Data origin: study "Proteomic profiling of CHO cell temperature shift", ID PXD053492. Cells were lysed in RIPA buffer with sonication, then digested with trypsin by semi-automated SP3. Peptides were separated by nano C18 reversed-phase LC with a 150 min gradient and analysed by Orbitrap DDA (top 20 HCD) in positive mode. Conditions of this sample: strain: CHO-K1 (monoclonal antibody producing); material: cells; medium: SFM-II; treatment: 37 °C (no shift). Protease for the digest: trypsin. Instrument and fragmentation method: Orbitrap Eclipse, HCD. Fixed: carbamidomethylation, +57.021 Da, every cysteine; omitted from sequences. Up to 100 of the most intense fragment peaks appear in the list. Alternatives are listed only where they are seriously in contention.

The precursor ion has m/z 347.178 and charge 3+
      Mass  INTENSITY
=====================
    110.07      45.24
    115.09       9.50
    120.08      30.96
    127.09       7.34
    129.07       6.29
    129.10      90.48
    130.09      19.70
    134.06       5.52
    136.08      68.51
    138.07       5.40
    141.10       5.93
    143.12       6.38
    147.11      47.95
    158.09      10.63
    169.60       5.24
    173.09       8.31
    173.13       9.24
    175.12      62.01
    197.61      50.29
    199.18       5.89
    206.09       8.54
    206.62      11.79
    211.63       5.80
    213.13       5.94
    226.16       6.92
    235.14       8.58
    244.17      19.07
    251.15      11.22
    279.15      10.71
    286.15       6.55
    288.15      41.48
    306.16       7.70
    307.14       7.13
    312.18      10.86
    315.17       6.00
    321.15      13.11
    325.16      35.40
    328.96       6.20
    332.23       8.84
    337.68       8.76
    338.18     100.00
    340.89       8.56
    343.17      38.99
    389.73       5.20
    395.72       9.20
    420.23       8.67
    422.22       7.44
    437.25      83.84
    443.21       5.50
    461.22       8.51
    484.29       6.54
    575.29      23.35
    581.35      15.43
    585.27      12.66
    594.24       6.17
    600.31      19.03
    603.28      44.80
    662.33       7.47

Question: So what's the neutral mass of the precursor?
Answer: Mass (neutral) 1038.512 Da, computed as (m/z − 1.00728) × 3.

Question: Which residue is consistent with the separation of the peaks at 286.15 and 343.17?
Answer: That is a gap of 57.02, so it matches glycine (G) (residue mass 57.02).

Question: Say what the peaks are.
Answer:
175.12 → y1 +R
338.18 → y2 +Y
169.60 → y2^2
437.25 → y3 +V
600.31 → y4 +Y
286.15 → b2 +ER
343.17 → b3 +G
603.28 → b5 +PY
158.09 → y1-NH3
321.15 → y2-NH3
420.23 → y3-NH3
325.16 → b3-H2O
422.22 → b4-H2O
585.27 → b5-H2O
315.17 → a3
575.29 → a5
136.08 → Imm-Y

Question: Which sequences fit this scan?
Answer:
1. ERGPYVYR (confidence 90%)

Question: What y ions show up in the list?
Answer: y1, y2, y3 and y4.

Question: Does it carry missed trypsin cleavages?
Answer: Cleavage did not occur after R2; the total is 1.

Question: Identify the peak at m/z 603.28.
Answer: The peak at m/z 603.28 belongs to b5, i.e. the first 5 residues (ERGPY), charge 1+.

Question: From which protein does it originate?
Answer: Scavenger receptor class B member 1 (SCARB1, Q60417), residues 88 to 95.